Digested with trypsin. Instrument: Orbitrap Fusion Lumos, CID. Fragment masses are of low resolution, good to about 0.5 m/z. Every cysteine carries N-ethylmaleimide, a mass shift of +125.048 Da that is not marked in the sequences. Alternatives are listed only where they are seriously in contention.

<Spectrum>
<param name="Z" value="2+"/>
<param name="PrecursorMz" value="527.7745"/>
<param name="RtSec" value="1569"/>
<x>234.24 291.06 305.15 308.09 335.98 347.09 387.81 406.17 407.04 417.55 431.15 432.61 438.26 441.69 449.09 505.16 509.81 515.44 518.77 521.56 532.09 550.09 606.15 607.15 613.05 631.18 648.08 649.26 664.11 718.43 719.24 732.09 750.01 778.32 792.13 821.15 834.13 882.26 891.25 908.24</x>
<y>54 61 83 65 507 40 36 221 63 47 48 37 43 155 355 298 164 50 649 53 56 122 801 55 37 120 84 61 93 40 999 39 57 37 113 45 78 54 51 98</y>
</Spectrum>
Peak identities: 305.15 y3 +ASK, 406.17 y4 +T, 505.16 y5 +V, 606.15 y6 +T, 719.24 y7 +L, 882.26 y8 +Y, 441.69 y8^2+, 335.98 b3 +DGY, 449.09 b4 +L, 550.09 b5 +T, 821.15 b8 +VTA, 908.24 b9 +S, 431.15 b4-H2O, 532.09 b5-H2O, 631.18 b6-H2O, 732.09 b7-H2O, 308.09 a3, 518.77 precursor-H2O^2+, 407.04 y4 iso1, 607.15 y6 iso1
Best candidate: DGYLTVTASK (confident, 99%)
Monoisotopic mass: 1053.5342 Da
Intensity explained: 80%
Bond coverage: 8 of 9
Measured neutral mass: 1053.534 Da
Order not fixed by the main ion series: D1-G2